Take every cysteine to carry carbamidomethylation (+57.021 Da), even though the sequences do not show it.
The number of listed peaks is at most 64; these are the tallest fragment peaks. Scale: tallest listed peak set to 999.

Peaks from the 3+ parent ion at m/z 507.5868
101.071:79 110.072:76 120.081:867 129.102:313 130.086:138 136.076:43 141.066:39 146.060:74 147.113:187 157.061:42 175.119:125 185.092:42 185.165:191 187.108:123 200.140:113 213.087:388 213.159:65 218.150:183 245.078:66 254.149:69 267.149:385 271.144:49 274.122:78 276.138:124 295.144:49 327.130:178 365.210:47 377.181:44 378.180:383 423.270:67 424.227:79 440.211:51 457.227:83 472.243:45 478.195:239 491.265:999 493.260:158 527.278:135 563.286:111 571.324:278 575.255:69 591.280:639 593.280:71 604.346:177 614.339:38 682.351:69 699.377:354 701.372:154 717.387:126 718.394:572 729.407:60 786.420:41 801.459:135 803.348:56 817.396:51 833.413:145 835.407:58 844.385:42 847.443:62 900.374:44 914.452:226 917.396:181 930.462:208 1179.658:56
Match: M(ox)KSDLPDNILCAK
Posterior probability: 0.99
Modified residues: oxidation on M1
Calculated mass: 1519.7375 Da
Mass error: +0.7 ppm
Intensity explained: 57%
Backbone bonds with an ion: 10 of 12
Protein's organism: Drosophila melanogaster
Observed mass: 1519.739 Da
Annotated peaks: y1 +K at 147.113; y2 +A at 218.150; y3 +C at 378.180; y4 +L at 491.265; y5 +I at 604.346; y6 +N at 718.394; y7 +D at 833.413; y8 +P at 930.462; b2 +M(ox)K at 276.138; b4 +SD at 478.195; b5 +L at 591.280; b7 +PD at 803.348; b8 +N at 917.396; y1-H2O at 129.102; y1-NH3 at 130.086; y2-H2O at 200.140; y6-NH3 at 701.372; y8-NH3++ at 457.227; b5-CH4SO at 527.278; b8-NH3 at 900.374; b10-H2O++ at 563.286; int PD-CO at 185.092; int PD at 213.087; int LC at 274.122; int PDN at 327.130; int LPDN at 440.211

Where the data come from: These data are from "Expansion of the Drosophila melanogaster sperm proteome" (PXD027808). This sample is of Drosophila melanogaster origin. Proteolysis: trypsin. Mass spectrometer: Q Exactive.